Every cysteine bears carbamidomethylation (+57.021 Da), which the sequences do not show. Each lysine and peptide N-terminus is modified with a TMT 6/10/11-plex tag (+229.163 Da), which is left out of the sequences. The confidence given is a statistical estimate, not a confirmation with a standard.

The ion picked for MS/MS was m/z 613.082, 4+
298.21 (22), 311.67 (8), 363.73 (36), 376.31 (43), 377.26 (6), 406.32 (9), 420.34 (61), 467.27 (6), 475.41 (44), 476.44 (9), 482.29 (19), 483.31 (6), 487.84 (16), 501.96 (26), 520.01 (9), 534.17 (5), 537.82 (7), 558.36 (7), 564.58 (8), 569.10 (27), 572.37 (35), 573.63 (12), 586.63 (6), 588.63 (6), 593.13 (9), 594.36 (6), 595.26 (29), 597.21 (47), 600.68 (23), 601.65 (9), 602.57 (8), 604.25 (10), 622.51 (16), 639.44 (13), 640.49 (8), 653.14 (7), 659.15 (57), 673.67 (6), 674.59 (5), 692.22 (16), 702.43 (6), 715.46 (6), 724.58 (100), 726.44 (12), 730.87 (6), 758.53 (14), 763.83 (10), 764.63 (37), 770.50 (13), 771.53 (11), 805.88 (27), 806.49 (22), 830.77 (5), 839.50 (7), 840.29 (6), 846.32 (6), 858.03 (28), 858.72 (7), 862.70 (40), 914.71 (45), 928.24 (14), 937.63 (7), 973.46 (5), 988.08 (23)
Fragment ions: 376.31 y_1; 475.41 y_2; 622.51 y_3; 311.67 y_3(2+); 937.63 y_6; 724.58 y_10(2+); 805.88 y_11(2+); 862.70 y_12(2+); 928.24 y_13(2+); 482.29 b_2; 595.26 b_3; 298.21 b_3(2+); 726.44 b_4; 363.73 b_4(2+); 839.50 b_5; 420.34 b_5(2+); 501.96 b_6(2+); 858.03 b_12(2+); 572.37 b_12(3+); 914.71 b_13(2+); 988.08 b_14(2+); 659.15 b_14(3+); 715.46 y_10-H2O(2+); 377.26 y_1+i; 476.44 y_2+i; 483.31 b_2+i
Match: DHLMLYPYHLSDIM[Oxidation]VK (very strong)
PTMs: oxidation on M14; Molecular formula: C107[13C]8H179N23[15N]2O29S2; Calculated mass: 2448.2951 Da; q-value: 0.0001; From protein: Protein FAM91A1 (FAM91A1, Q658Y4); Species: Homo sapiens; Measured neutral mass: 2448.299 Da; Order taken from the database: D1-H2, P7-L10, S11-D12

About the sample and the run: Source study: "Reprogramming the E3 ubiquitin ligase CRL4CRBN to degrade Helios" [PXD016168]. Sample: Homo sapiens. The sample: run type: fraction series; strain: Jurkat; material: cells; health: T-cell acute lymphoblastic leukemia cell line; time: 4 hours; tmt channels: vehicle (DMSO) x3, ALV1 1 µM, ALV2 1 µM; fraction: 8. The protease here was trypsin. For these measurements the instrument was Orbitrap Fusion Lumos and fragmentation was done by CID. MS2 resolution: low (0.5 m/z tolerance).